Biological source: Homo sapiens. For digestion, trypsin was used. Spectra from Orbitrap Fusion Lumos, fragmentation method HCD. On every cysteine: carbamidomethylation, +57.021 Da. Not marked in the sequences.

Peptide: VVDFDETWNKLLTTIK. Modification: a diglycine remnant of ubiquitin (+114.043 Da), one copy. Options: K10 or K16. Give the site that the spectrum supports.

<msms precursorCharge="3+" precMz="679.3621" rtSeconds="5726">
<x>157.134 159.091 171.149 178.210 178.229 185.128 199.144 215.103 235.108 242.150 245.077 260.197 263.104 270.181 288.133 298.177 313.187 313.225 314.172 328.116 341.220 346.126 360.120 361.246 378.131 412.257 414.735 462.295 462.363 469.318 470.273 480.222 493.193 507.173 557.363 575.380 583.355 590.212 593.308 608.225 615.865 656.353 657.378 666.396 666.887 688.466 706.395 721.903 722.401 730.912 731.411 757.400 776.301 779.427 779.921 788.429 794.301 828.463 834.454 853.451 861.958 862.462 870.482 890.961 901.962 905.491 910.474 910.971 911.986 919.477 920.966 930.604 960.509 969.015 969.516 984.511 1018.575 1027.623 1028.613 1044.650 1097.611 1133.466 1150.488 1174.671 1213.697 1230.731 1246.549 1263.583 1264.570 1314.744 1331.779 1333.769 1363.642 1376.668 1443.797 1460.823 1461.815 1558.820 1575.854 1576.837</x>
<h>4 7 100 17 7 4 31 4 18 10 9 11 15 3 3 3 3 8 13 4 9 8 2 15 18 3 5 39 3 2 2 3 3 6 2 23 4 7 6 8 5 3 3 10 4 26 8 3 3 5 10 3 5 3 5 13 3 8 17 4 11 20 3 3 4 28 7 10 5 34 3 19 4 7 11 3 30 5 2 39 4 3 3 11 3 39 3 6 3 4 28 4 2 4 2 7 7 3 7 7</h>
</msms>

K10 carries the modification: VVDFDETWNK[+114.0429]LLTTIK. y4 at 462.295, y5 at 575.380 and y6 at 688.466 can be matched with the modification on K10, but not with it on K16.

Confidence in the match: 0.99
Identified fragments:
260.20,y2
361.25,y3
462.30,y4
575.38,y5
688.47,y6
930.60,y7
1044.65,y8
1230.73,y9
615.87,y9^2+
1331.78,y10
666.40,y10^2+
1460.82,y11
730.91,y11^2+
1575.85,y12
788.43,y12^2+
861.96,y13^2+
919.48,y14^2+
969.02,y15^2+
199.14,b2
314.17,b3
557.36,y5-H2O
1027.62,y8-NH3
1213.70,y9-NH3
1314.74,y10-NH3
657.38,y10-H2O^2+
1443.80,y11-NH3
721.90,y11-H2O^2+
722.40,y11-NH3^2+
1558.82,y12-NH3
779.43,y12-H2O^2+
779.92,y12-NH3^2+
853.45,y13-NH3^2+
910.47,y14-H2O^2+
910.97,y14-NH3^2+
960.51,y15-NH3^2+
171.15,a2
215.10,int VD
235.11,int DF-CO
245.08,int DE
263.10,int DF
328.12,int DET-H2O
346.13,int DET
378.13,int DFD
469.32,int K[+114.0429]LL
470.27,int NK[+114.0429]L
493.19,int FDET
507.17,int DFDE
656.35,int WNK[+114.0429]L
159.09,imm W
862.46,y13^2+ M+1
969.52,y15^2+ M+1
1461.82,y11 M+1